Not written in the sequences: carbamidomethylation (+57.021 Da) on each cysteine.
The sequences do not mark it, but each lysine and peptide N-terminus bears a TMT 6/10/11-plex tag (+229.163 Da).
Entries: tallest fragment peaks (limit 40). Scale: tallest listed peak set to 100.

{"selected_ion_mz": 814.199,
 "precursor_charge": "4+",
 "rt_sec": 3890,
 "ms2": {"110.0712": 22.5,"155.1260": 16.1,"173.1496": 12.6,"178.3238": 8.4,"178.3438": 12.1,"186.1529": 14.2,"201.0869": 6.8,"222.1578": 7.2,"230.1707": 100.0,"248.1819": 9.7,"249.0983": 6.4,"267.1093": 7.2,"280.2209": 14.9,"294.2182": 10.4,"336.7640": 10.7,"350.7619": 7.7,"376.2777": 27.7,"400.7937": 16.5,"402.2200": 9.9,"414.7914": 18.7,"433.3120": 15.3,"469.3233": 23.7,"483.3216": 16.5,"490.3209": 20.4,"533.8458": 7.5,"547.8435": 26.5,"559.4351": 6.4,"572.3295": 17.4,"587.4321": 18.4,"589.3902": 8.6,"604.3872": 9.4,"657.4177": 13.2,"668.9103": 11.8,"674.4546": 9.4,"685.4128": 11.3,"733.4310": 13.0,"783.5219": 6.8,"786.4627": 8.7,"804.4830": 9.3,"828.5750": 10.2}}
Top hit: KLQHELEEAEERADIAESQVNK
Estimated probability: 99%
PTMs: only the fixed ones
Calculated mass: 3252.7559 Da
Explained intensity: 59%
Annotation: 110.0712 imm(H), 201.0869 internal-EA, 230.1707 intact tag, 249.0983 internal-HE-H2O, 267.1093 internal-HE, 294.2182 b(1)++, 350.7619 b(2)++, 376.2777 y(1), 414.7914 b(3)++, 483.3216 b(4)++, 490.3209 y(2), 547.8435 b(5)++, 559.4351 a(1), 587.4321 b(1), 589.3902 y(3), 604.3872 b(6)++, 668.9103 b(7)++, 733.4310 b(8)++, 804.4830 y(5), 828.5750 b(3)

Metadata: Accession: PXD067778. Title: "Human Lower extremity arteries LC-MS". Origin (species): Homo sapiens. Experimental condition: material: lower extremity artery. Enzymatic digestion was performed using trypsin. Peptides were fragmented with HCD and the spectra were recorded on TripleTOF 5600.